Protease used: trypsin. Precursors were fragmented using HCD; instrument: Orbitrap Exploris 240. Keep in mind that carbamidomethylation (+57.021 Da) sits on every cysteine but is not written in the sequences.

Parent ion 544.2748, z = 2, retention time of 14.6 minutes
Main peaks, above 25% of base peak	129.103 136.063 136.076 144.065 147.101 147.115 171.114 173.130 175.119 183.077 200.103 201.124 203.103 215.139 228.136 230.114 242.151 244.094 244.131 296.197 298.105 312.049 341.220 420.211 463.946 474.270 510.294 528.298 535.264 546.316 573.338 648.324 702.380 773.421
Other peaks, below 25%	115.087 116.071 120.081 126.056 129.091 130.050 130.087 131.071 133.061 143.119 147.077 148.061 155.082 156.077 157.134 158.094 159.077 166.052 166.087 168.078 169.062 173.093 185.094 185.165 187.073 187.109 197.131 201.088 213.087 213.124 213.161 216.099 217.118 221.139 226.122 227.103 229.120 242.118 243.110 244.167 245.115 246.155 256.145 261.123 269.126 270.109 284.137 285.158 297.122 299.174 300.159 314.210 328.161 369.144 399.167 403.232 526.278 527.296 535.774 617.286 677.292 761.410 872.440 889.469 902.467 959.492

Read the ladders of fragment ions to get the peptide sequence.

In neutral form, the 2+ precursor at m/z 544.2748 has a mass of 1086.535 Da.

Start at 19.018 (water plus a proton) and follow the y series from the C-terminus:
y1 175.119: +156.101 = R
y3 403.232: +228.113 = a gap, perhaps D + L/I, or E + V, or M + P
y4 474.270: +71.038 = A
y5 573.338: +99.068 = V
y6 702.380: +129.042 = E
y7 773.421: +71.041 = A
y8 902.467: +129.046 = E
y9 959.492: +57.025 = G
From the end of the y ladder to the whole peptide (MH+): 128.05 = Q

Reading, N- to C-terminus: QGEAEVA[228.113 Da]R (unresolved stretches are given as masses).

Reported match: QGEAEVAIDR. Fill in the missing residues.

- ID: calculated 228.111, observed 228.113
Peptide mass: 1086.531 Da (calculated).

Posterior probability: 99%
Annotated peaks:
* 158.094 = a2
* 168.078 = b2-H2O
* 169.062 = b2-NH3
* 175.119 = y1
* 297.122 = b3-H2O
* 298.105 = b3-NH3
* 369.144 = b4-NH3
* 403.232 = y3
* 474.270 = y4
* 535.264 = p-H2O^2
* 573.338 = y5
* 702.380 = y6
* 773.421 = y7
* 902.467 = y8
* 959.492 = y9
Likely interfering peptide: AQQILDASDK, 2+, precursor 544.78. Ions: y1 147.115, b2 200.103, b3 328.161, y4 420.211, y6 648.324, y7 761.410, y8 889.469